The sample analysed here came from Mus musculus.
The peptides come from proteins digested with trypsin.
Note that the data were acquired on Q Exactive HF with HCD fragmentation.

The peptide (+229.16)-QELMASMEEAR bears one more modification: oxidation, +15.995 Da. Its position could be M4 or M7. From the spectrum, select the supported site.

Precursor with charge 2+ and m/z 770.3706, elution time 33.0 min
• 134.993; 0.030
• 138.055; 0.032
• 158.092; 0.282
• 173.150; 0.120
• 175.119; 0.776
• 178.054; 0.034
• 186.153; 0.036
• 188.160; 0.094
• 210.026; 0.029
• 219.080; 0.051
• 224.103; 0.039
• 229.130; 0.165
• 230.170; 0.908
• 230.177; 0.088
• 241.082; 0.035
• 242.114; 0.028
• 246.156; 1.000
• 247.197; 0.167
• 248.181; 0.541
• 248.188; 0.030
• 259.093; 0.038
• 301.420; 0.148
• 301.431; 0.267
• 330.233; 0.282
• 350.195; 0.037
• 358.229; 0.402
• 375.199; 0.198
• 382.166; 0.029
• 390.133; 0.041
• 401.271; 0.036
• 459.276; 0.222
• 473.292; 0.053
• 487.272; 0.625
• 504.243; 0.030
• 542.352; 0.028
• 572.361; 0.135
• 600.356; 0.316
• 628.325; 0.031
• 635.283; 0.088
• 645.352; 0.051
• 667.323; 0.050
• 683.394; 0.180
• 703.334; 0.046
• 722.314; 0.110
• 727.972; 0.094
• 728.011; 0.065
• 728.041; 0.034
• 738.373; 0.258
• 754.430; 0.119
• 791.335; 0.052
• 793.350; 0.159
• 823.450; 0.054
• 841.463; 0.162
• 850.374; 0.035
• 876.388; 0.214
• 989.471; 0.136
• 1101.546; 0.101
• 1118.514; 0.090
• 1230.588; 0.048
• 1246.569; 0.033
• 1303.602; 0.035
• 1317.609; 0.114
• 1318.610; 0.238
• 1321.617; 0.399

Supporting ion data: y5 at 635.283, y6 at 722.314 and y7 at 793.350. Fit: M4, not M7. Site assignment: M4 ((+229.16)-QELM(+15.99)ASMEEAR).

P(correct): 0.99
Assigned peaks: y1-NH3 = 158.092; y1 = 175.119; int. M(+15.99)A = 219.080; y2-NH3 = 229.130; whole tag = 230.170; int. EE-H2O = 241.082; y2 = 246.156; int. EE = 259.093; a1 = 330.233; b1 = 358.229; y3 = 375.199; int. MEE = 390.133; a2 = 459.276; b2 = 487.272; y4 = 504.243; a3 = 572.361; b3 = 600.356; y5 = 635.283; b4-CH4SO = 683.394; y6 = 722.314; precursor-CH4SO++ = 738.373; b5-CH4SO = 754.430; y7 = 793.350; b6-CH4SO = 841.463; y8-CH4SO = 876.388; y9-CH4SO = 989.471; b8-CH4SO = 1101.546; y10-CH4SO = 1118.514; b9-CH4SO = 1230.588